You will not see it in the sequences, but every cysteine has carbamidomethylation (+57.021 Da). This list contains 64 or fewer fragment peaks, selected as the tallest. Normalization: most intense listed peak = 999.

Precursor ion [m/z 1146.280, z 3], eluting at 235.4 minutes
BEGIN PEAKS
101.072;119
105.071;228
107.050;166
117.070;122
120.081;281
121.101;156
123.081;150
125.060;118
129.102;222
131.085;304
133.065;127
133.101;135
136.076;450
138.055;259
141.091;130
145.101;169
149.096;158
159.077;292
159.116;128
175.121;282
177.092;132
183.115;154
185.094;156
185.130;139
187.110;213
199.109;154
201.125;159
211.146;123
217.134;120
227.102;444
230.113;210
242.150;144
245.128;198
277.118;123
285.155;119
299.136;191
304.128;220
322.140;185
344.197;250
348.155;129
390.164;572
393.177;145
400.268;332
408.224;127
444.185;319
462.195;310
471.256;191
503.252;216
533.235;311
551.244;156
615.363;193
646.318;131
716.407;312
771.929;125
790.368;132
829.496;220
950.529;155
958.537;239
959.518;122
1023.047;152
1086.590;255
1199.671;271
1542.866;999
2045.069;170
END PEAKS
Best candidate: SAASYALGSISVGNLPEYLPFVLQEITSQPKR as its M+1 isotope - fairly confident, 90%
Modifications: none
Chemical formula: C156H247N39O48
Monoisotopic mass: 3434.8086 Da
Intensity explained: 69%
From protein: Cullin-associated NEDD8-dissociated protein 1 (CAND1, Q86VP6)
Organism: Homo sapiens
Precursor neutral mass: 3435.818 Da (M+1 peak)
Peak assignments: imm. Q at 101.072; imm. F at 120.081; imm. Y at 136.076; b2 at 159.077; y1 at 175.121; int AL at 185.130; int PE-CO at 199.109; int SI at 201.125; int LP at 211.146; int PF-CO at 217.134; int PE at 227.102; b3 at 230.113; int LQ at 242.150; int PF at 245.128; int GNL at 285.155; b4-H2O at 299.136; int ASY-H2O at 304.128; int ASY at 322.140; int PFV at 344.197; int PEY at 390.164; int AASY at 393.177; y3 at 400.268; b5-H2O at 462.195; y8-NH3 2+ at 471.256; int LPEY at 503.252; b6-H2O at 533.235; b6 at 551.244; y5 at 615.363; b7-H2O at 646.318; y6 at 716.407; y13 2+ at 771.929; b9-H2O at 790.368; y7 at 829.496; y8 at 958.537; y17 2+ at 1023.047; y9 at 1086.590; y10 at 1199.671; y13 at 1542.866; y17 at 2045.069

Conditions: This sample is of Homo sapiens origin. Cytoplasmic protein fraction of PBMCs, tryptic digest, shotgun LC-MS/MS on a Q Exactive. Sample details: material: peripheral blood mononuclear cells; treatment: inflammatory stimulation plus dexamethasone; extract: cytoplasmic proteins. Proteins were cut into peptides with trypsin. Fragment ions were generated by HCD.